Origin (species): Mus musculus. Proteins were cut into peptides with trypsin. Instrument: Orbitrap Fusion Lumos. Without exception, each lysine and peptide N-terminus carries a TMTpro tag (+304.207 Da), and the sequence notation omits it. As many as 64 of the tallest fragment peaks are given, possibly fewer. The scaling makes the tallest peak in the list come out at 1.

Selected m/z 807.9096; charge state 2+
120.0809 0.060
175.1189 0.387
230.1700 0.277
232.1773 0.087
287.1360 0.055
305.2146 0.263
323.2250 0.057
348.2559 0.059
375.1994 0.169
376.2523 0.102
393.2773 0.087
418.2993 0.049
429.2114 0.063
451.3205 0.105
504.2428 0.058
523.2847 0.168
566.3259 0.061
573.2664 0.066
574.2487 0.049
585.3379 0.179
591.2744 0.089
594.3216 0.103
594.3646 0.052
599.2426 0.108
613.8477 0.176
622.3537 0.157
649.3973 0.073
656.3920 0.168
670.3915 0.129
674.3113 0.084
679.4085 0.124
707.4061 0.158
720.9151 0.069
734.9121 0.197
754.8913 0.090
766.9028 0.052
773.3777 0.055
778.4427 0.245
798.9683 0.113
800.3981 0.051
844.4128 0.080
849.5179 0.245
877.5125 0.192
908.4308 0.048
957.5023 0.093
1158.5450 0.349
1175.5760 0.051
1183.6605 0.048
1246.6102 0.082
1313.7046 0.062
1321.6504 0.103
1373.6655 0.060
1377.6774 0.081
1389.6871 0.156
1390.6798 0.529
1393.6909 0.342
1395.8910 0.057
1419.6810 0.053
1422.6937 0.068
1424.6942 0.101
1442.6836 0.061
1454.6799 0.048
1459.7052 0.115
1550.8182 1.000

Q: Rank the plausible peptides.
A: AW[+31.9898]IAVM[+15.9949]SEAER
Chance of being right: 90%
Alternatives: none found

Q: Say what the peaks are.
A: 175.1189 y1 | 305.2146 whole tag | 849.5179 a5 | 778.4427 b4 | 877.5125 b5 | 375.1994 y3 | 707.4061 b3 | 679.4085 a3 | 594.3216 b2 | 376.2523 b1 | 957.5023 y9-CH4SO | 591.2744 y5 | 674.3113 y6-CH4SO | 844.4128 y8-CH4SO | 1422.6937 b10-H2O | 573.2664 y5-H2O | 566.3259 a2 | 348.2559 a1 | 504.2428 y4 | 773.3777 y7-CH4SO | 287.1360 y2-NH3 | 1175.5760 y10-CH4SO | 574.2487 y5-NH3

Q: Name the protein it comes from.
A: Protein kinase C and casein kinase substrate in neurons protein 2 (Pacsin2, Q9WVE8), residues 82 to 92.

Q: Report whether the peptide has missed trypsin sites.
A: None were missed.